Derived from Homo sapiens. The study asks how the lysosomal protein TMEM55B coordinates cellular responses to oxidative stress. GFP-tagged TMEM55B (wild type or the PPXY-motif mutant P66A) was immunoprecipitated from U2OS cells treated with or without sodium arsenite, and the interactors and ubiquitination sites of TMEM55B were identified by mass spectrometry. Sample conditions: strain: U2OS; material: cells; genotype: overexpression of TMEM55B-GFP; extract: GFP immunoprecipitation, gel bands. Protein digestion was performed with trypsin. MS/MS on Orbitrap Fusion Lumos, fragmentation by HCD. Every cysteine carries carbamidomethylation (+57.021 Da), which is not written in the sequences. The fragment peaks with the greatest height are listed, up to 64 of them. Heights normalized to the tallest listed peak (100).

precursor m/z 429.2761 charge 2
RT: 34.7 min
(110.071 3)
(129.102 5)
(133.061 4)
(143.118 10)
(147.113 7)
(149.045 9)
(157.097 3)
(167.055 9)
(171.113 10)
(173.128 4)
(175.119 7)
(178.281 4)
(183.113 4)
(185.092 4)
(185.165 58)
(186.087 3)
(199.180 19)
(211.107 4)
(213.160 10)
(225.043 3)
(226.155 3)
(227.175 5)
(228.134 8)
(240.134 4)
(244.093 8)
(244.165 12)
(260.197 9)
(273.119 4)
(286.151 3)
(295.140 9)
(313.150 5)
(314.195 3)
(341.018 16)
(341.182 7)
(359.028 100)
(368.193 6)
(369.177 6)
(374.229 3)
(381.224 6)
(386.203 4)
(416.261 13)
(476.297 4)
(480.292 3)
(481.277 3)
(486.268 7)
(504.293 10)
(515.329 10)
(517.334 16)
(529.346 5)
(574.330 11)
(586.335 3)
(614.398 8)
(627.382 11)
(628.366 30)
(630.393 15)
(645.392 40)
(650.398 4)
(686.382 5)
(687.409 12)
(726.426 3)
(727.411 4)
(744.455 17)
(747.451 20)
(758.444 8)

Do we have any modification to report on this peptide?
No, nothing to report.

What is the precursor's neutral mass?
856.538 Da = 2 × (m/z − 1.00728).

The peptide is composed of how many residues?
The peptide is 8 residues long.

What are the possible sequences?
LVQGSILK
Est. probability: 99%
Not ruled out: none found

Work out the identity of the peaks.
{"147.113": "y1", "260.197": "y2", "517.334": "y5", "645.392": "y6", "744.455": "y7", "213.160": "b2", "129.102": "y1-H2O", "627.382": "y6-H2O", "628.366": "y6-NH3", "314.195": "y6-H2O++", "185.165": "a2", "273.119": "internal-QGS", "386.203": "internal-QGSI"}

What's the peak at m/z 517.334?
At m/z 517.334: y5, corresponding to the last 5 residues (GSILK), charge 1+.